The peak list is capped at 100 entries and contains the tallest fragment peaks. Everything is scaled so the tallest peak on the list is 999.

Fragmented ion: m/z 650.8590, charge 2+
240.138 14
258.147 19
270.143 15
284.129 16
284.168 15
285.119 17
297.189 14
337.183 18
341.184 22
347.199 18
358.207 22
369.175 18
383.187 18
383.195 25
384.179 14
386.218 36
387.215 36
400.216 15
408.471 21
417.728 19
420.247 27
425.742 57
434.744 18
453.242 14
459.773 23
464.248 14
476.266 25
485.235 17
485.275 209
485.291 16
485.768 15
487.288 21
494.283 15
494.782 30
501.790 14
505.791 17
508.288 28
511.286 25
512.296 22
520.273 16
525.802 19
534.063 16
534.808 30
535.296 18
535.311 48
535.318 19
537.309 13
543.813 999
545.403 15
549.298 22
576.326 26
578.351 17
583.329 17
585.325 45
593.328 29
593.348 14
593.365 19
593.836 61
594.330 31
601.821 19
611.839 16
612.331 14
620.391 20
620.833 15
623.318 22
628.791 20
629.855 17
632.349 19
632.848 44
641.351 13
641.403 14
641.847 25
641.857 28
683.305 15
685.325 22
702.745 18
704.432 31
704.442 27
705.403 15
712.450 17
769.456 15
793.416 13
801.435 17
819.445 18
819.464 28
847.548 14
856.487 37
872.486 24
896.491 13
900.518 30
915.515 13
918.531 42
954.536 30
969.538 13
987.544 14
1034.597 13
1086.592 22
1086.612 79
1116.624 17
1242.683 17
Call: DVPAVDKTKQTV (very strong, 99%)
Molecular formula: C56H97N15O20
Error: +0.0 ppm
Intensity explained: 42%
Bond coverage: 6 of 11
Taxon: Mus musculus
Measured neutral mass: 1299.703 Da
Order not shown by the fragments: P3-A4, K7-K9, Q10-V12
Fragment assignments: {"b4": 383.195, "y8^2+": 459.773, "b5-H2O": 464.248, "y10-H2O^2+": 534.808, "y10-NH3^2+": 535.296, "y10^2+": 543.813, "y11^2+": 593.348, "precursor-H2O^2+": 641.857, "y6": 704.432, "y7-H2O": 801.435, "y7": 819.464, "y8-H2O": 900.518, "y8": 918.531, "b9": 954.536, "y10": 1086.612}

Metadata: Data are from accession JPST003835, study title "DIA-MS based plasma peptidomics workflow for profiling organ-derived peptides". The origin of the sample is Mus musculus. Experimental condition: material: pancreas; extract: endogenous peptide extract. The samples were not digested with a protease. For these measurements the instrument was timsTOF HT.